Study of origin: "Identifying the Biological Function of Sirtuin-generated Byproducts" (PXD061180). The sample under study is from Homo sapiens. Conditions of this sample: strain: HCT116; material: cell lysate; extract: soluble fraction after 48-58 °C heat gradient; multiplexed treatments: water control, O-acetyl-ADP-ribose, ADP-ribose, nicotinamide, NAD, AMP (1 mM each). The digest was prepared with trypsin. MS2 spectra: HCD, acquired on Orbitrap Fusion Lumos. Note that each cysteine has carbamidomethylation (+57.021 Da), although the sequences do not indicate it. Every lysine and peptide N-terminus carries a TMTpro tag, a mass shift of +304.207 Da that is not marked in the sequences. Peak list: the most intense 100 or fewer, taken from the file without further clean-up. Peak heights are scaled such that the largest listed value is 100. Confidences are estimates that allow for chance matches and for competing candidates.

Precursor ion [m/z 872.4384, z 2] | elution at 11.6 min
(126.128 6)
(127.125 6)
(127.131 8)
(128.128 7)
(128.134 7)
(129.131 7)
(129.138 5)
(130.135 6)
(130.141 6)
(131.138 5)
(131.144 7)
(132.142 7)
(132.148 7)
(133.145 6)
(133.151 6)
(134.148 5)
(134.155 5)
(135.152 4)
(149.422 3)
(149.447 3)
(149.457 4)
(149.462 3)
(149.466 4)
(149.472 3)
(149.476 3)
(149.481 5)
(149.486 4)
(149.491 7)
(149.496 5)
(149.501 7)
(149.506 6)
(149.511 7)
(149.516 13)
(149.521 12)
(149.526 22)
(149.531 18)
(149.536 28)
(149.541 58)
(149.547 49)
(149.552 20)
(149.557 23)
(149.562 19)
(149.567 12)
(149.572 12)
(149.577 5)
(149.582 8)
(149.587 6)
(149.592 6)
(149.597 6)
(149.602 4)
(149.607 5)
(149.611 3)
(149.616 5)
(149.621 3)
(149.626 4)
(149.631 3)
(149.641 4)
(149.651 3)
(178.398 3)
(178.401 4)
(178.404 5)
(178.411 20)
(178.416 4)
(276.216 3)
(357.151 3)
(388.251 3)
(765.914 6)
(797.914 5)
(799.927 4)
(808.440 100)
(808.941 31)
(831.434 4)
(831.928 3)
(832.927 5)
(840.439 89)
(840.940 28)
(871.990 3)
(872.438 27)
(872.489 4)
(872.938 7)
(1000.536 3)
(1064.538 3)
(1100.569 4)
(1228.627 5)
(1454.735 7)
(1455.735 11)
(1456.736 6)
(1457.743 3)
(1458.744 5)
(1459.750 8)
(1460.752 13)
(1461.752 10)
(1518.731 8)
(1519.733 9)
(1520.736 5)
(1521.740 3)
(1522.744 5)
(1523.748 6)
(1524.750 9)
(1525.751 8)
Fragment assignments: 840.44 -> precursor-CH4SO^2+; 840.94 -> precursor-CH4SO^2+ isotope; 872.44 -> precursor^2+; 127.13 -> reporter ion; 129.13 -> reporter ion; 128.13 -> reporter ion; 128.13 -> reporter ion; 132.14 -> reporter ion; 131.14 -> reporter ion; 132.15 -> reporter ion; 872.94 -> precursor^2+ isotope; 127.13 -> reporter ion; 130.14 -> reporter ion; 126.13 -> reporter ion; 133.15 -> reporter ion; 130.14 -> reporter ion; 133.15 -> reporter ion; 129.14 -> reporter ion; 131.14 -> reporter ion; 134.16 -> reporter ion; 134.15 -> reporter ion; 1228.63 -> y12-CH4SO; 135.15 -> reporter ion; 1100.57 -> y11-CH4SO; 1000.54 -> b7-CH4SO; 1064.54 -> b7
Best match: M[+15.9949]QGQEAVLAM[+15.9949]SSR [0.90]
Molecular formula: C64[13C]7H123N19[15N]2O25S2
Monoisotopic mass: 1742.8616 Da
Intensity explained: 27%
Protein: Splicing factor 3B subunit 3 (SF3B3, Q15393)
Protein's organism: Homo sapiens
Measured neutral mass: 1742.862 Da
Order not fixed by the main ion series: M1-V7, L8-R13